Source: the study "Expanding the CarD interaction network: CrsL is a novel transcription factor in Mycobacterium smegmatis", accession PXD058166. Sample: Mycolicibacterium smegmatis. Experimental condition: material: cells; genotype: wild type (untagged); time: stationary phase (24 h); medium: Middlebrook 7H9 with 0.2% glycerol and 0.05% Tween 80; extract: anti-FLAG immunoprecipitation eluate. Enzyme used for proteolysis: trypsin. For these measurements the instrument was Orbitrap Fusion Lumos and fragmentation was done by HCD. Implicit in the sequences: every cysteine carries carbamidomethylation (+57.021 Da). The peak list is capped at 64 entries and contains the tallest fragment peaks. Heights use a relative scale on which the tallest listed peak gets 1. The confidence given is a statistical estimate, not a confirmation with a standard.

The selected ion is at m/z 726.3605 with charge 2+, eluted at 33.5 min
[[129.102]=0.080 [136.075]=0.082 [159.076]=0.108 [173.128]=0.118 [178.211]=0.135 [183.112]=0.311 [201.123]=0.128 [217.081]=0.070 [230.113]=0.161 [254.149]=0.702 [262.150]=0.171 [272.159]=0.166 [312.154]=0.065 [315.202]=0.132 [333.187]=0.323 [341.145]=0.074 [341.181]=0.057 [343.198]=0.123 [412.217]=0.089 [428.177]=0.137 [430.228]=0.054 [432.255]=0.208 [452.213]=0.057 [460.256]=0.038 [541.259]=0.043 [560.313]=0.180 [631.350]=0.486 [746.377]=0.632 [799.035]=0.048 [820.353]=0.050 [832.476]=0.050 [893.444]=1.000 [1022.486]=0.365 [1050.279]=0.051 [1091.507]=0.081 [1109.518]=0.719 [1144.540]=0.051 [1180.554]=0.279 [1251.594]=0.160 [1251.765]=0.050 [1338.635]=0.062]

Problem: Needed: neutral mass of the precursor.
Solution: Neutral mass = 2 × (m/z − 1.00728) = 1450.706 Da.

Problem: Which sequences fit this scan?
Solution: LSAASEFDAQVASR [0.99]

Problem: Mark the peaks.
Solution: int. SA at 159.076 | a2 at 173.128 | b2-H2O at 183.112 | b2 at 201.123 | int. SE at 217.081 | int. SAA at 230.113 | b3-H2O at 254.149 | y2 at 262.150 | b3 at 272.159 | a4 at 315.202 | y3 at 333.187 | b4 at 343.198 | b5-H2O at 412.217 | b5 at 430.228 | y4 at 432.255 | b6-H2O at 541.259 | y5 at 560.313 | y6 at 631.350 | y7 at 746.377 | y8 at 893.444 | y9 at 1022.486 | y10-H2O at 1091.507 | y10 at 1109.518 | y11 at 1180.554 | y12 at 1251.594 | y13 at 1338.635

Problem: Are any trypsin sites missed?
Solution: No, none.

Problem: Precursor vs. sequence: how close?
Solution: From the calculated m/z, 726.3599, an error of +0.8 ppm follows.

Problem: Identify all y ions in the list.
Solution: y2, y3, y4, y5, y6, y7, y8, y9, y10, y11, y12 and y13.

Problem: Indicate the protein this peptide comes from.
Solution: Channel-forming protein (MSMEI_3657, I7GC18), residues 62 to 75.